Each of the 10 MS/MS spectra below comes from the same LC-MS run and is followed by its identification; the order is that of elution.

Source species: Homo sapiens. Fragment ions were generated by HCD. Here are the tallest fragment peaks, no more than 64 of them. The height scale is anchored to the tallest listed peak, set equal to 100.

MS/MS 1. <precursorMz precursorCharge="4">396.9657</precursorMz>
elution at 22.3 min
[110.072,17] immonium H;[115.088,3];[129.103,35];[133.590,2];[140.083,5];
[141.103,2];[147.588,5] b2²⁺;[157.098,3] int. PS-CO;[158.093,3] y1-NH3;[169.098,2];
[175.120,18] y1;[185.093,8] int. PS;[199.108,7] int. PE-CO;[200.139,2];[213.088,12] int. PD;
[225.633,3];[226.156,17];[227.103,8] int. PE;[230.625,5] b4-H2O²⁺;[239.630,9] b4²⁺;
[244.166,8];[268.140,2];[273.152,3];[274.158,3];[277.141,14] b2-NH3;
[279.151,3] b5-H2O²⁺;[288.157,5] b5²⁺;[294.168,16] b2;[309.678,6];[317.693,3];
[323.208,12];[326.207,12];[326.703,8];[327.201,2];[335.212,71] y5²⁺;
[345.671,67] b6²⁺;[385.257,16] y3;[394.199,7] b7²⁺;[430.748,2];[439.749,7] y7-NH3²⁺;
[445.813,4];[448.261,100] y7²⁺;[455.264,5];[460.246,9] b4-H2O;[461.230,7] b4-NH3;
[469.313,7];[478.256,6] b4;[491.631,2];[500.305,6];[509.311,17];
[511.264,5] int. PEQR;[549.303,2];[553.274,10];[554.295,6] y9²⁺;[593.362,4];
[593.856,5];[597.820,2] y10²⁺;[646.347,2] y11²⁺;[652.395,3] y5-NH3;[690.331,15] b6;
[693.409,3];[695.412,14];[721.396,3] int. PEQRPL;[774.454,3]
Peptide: HRPSPDPEQRPLR
Assignment confidence: 99%
Elemental formula: C67H109N25O20
Precursor mass error: +3.5 ppm
Observed mass: 1583.834 Da

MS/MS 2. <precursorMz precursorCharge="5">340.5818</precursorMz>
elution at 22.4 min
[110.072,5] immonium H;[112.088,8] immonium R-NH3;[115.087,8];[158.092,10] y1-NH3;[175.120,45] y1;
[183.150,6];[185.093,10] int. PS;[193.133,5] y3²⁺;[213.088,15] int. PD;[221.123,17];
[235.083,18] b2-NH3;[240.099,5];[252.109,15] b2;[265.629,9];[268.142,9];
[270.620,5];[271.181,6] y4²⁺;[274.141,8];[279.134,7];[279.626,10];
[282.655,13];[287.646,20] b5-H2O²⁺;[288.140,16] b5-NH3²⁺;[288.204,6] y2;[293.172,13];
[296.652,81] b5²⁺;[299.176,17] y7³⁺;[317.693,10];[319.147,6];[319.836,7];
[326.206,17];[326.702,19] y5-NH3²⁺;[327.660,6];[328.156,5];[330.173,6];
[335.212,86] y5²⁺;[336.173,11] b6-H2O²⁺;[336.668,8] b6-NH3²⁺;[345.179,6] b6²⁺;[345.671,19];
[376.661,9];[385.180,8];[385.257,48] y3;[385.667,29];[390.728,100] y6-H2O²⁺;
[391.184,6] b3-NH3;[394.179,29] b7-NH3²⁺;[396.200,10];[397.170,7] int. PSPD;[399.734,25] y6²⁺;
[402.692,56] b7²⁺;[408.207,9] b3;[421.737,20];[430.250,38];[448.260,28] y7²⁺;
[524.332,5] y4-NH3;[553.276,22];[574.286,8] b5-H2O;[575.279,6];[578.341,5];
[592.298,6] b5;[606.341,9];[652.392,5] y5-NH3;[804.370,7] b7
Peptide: NHRPSPDPEQRPLR
Assignment confidence: 99%
Elemental formula: C71H115N27O22
Precursor mass error: +1.0 ppm
Observed mass: 1697.873 Da

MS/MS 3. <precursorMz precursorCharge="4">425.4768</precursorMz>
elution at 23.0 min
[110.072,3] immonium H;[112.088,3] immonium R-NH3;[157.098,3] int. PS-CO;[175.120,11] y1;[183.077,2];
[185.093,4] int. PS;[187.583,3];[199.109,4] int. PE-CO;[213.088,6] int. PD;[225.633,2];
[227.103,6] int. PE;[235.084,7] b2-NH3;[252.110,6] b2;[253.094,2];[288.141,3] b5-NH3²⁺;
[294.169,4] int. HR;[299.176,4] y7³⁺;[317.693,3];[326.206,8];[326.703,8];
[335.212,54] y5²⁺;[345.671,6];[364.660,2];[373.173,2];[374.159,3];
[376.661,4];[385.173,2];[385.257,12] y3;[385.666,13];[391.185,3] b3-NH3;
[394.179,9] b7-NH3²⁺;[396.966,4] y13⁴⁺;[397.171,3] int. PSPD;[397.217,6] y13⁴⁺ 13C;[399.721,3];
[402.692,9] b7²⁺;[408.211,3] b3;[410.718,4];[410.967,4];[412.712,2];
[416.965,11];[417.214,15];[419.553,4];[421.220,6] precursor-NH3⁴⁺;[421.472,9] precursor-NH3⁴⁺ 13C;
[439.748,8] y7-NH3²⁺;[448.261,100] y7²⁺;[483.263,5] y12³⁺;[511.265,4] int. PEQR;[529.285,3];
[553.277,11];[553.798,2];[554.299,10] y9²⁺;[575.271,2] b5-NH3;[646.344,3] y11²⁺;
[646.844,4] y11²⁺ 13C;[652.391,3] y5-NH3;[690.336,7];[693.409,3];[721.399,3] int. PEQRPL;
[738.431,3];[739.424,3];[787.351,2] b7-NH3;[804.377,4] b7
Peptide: NHRPSPDPEQRPLR
Assignment confidence: 99%
Elemental formula: C71H115N27O22
Precursor mass error: +4.2 ppm
Observed mass: 1697.878 Da

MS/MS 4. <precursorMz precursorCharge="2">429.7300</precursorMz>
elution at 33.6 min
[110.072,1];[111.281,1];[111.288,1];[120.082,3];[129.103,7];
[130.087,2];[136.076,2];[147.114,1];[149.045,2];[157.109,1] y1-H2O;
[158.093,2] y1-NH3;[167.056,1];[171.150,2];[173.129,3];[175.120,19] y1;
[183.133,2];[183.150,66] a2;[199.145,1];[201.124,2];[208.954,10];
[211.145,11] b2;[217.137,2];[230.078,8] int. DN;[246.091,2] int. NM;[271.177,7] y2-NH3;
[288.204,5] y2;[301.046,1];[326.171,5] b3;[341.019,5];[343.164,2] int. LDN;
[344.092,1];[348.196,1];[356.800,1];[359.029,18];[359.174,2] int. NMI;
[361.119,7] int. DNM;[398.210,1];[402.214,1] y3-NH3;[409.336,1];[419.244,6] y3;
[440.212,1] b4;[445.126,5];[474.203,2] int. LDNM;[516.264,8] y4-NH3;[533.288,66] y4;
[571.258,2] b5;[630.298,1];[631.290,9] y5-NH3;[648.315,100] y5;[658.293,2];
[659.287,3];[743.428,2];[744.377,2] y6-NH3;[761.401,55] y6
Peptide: PLDNMIR
Assignment confidence: 99%
Elemental formula: C36H63N11O11S
Precursor mass error: +2.9 ppm
Observed mass: 857.445 Da

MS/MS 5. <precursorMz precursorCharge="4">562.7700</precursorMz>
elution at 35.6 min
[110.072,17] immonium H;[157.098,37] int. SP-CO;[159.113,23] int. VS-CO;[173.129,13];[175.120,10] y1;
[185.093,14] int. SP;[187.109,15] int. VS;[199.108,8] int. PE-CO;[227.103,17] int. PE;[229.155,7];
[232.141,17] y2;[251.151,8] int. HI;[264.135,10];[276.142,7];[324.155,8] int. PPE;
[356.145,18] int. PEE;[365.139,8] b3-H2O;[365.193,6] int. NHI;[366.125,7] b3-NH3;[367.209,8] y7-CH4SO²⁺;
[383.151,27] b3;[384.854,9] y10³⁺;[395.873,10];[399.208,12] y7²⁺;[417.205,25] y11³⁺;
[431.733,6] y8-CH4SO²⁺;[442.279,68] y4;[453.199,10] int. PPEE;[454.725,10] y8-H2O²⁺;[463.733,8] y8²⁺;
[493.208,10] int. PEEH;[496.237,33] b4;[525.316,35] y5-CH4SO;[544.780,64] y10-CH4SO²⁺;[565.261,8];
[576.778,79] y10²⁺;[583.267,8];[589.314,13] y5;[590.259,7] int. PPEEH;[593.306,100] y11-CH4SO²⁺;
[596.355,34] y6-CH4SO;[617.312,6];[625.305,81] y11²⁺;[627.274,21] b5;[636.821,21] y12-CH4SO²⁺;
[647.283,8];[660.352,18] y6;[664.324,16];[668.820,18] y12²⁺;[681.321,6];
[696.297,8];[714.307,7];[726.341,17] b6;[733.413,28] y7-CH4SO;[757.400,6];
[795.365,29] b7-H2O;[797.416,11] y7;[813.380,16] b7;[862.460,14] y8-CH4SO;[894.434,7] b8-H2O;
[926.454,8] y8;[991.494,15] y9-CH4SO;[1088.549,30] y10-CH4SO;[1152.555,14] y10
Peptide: MNHIMVSVSPPEEHAM[+15.9949]PIGR
Assignment confidence: 90%
Elemental formula: C95H154N28O29S3
Precursor mass error: -4.0 ppm
Observed mass: 2247.051 Da

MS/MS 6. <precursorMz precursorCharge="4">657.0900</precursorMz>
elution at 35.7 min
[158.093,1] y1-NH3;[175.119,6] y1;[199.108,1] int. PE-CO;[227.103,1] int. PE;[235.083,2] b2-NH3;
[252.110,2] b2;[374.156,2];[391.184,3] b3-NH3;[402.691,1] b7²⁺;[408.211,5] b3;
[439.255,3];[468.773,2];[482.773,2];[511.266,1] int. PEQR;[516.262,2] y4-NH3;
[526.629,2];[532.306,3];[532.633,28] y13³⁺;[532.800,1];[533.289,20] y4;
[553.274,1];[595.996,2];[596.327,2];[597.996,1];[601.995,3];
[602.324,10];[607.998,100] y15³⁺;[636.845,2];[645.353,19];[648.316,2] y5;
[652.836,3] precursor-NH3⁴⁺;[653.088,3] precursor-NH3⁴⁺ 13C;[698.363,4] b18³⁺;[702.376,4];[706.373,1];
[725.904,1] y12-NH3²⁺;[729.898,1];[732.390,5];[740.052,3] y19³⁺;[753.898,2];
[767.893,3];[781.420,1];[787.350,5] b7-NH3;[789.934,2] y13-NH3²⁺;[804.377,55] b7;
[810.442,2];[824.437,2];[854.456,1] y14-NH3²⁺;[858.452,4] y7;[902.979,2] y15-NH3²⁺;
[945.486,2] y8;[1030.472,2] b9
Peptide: NHRPSPDPEQRPLRSPLDNMIR
Assignment confidence: 90%
Elemental formula: C110H181N39O34S
Precursor mass error: -1.7 ppm
Observed mass: 2624.331 Da

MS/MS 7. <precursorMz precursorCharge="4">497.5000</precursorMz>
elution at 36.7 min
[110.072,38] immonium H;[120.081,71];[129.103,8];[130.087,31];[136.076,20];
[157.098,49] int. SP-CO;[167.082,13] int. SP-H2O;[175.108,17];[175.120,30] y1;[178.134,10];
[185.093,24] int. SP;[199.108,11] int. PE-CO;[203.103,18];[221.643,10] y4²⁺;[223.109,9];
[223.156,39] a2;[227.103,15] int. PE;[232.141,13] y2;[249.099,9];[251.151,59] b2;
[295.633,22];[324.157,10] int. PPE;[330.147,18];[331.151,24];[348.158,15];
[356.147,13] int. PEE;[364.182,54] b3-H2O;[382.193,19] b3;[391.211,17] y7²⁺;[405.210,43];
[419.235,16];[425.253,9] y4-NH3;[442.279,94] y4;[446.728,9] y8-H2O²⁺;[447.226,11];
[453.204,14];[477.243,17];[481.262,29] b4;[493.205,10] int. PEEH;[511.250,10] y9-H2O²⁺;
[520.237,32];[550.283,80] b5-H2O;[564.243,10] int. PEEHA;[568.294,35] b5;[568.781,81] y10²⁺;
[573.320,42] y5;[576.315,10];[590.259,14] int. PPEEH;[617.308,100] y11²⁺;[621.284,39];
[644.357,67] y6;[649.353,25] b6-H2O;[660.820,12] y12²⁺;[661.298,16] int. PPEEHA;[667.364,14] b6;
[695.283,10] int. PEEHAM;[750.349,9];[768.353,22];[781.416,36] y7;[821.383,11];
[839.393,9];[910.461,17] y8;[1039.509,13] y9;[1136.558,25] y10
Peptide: HIMVSVSPPEEHAMPIGR
Assignment confidence: 90%
Elemental formula: C86H139N25O25S2
Precursor mass error: -5.3 ppm
Observed mass: 1985.971 Da

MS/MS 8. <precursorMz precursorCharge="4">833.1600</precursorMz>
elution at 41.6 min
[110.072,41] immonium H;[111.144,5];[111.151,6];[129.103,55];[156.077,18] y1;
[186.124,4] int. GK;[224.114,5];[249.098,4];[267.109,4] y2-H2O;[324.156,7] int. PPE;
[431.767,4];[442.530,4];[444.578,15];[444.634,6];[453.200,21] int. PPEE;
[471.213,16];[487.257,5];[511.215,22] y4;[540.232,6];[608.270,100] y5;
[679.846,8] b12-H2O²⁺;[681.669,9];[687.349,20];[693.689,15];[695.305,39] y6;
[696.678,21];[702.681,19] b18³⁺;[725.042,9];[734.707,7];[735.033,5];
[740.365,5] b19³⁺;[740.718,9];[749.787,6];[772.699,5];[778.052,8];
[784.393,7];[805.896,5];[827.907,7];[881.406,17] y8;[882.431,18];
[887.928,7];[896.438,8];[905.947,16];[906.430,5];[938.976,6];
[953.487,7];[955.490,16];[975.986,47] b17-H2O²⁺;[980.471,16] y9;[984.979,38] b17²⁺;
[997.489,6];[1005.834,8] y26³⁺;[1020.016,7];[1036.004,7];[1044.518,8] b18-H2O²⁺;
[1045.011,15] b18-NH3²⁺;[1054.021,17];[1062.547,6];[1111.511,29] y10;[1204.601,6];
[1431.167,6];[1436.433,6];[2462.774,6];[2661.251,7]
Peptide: EGKPINLSHREDLAYMNHIMVSVSPPEEH
Assignment confidence: 90%
Elemental formula: C144H225N41O46S2
Precursor mass error: +4.2 ppm
Observed mass: 3328.611 Da

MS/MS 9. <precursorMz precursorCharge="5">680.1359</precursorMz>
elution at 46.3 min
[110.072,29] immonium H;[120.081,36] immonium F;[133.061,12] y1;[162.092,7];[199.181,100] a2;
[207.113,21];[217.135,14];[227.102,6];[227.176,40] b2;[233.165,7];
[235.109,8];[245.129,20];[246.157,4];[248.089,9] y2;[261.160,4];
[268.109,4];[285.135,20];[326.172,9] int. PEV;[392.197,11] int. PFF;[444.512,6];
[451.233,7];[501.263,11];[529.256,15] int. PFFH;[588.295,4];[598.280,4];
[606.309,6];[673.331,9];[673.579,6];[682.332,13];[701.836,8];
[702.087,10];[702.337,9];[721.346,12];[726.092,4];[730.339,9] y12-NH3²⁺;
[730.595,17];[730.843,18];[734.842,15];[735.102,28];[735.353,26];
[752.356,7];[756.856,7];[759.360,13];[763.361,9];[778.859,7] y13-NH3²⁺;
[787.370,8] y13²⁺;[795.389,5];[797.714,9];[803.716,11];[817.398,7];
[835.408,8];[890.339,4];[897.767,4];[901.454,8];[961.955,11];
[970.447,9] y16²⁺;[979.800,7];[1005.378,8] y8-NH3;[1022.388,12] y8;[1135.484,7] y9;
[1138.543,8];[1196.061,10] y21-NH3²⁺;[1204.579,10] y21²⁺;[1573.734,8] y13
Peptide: ILFSPFFHPGNSIHTQPEVILHQNHEEDN
Assignment confidence: 90%
Elemental formula: C154H222N42O46
Precursor mass error: +3.2 ppm
Observed mass: 3395.643 Da

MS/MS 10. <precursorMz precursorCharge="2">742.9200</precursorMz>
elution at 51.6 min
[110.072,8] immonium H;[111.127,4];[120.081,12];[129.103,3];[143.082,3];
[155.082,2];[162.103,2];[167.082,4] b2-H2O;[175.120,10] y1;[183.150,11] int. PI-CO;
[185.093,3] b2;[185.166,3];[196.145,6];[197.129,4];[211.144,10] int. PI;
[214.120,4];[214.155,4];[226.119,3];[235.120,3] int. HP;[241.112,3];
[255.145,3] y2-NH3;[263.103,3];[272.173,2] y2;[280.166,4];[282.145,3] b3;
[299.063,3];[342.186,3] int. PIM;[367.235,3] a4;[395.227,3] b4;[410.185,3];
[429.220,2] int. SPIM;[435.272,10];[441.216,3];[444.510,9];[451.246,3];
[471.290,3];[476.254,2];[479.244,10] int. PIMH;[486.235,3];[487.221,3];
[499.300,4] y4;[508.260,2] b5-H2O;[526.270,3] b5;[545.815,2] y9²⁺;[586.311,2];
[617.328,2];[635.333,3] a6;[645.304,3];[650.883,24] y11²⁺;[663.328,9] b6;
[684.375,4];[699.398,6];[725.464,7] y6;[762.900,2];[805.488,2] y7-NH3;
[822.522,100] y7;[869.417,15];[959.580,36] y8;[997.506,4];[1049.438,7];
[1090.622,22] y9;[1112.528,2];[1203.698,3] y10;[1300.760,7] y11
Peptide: PSPIMHPLILNPR
Assignment confidence: 90%
Elemental formula: C68H113N19O16S
Precursor mass error: -5.3 ppm
Observed mass: 1483.825 Da